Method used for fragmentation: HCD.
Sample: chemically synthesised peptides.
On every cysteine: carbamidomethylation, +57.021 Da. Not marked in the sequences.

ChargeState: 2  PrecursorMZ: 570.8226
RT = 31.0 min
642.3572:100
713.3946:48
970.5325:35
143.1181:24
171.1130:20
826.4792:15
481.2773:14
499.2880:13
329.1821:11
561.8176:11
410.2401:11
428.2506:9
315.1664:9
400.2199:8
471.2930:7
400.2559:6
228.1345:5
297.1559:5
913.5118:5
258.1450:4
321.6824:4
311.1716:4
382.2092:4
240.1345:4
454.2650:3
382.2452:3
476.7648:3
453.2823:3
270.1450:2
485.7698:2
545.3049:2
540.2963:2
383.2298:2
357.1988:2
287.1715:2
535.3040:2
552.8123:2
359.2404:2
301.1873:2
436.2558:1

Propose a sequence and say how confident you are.
AVGSLAPGELAR
Confidence in the match: 0.99

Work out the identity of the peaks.
143.1181,a2
171.1130,b2
228.1345,b3
240.1345,int. GSL-H2O
258.1450,int. GSL
287.1715,a4
297.1559,b4-H2O
315.1664,b4
321.6824,y6^2
329.1821,int. GSLA
357.1988,y7^2
359.2404,y3
400.2559,a5
410.2401,b5-H2O
428.2506,b5
471.2930,a6
476.7648,y10-H2O^2
481.2773,b6-H2O
485.7698,y10^2
499.2880,b6
535.3040,y11^2
545.3049,y5
561.8176,precursor-H2O^2
642.3572,y6
713.3946,y7
826.4792,y8
913.5118,y9
970.5325,y10